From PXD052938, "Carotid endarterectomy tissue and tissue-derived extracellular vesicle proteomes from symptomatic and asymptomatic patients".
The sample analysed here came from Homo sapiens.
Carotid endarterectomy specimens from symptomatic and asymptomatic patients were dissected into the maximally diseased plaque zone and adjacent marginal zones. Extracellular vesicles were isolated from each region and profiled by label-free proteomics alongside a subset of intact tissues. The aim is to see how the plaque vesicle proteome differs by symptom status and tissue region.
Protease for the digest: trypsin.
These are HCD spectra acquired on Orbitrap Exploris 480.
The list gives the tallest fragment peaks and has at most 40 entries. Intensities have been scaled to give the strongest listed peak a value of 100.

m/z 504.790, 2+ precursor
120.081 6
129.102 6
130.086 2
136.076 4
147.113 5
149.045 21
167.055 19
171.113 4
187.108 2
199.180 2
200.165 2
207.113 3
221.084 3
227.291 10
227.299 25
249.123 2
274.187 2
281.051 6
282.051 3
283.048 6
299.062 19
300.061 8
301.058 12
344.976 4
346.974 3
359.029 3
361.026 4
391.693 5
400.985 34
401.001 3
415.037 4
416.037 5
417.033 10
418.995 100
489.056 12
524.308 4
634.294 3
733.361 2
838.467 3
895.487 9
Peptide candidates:
- IGNTVYITK	0.90
Elemental formula: C46H77N11O14 | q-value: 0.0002 | From protein: ADAMTS-like protein 3 (ADAMTSL3, P82987) | Protein's organism: Homo sapiens | Neutral mass: 1007.565 Da
Ion assignments: 895.49 [y8], 129.10 [y1-18], 147.11 [y1], 136.08 [imm Y], 171.11 [b2], 524.31 [y4], 838.47 [y7], 130.09 [y1-17]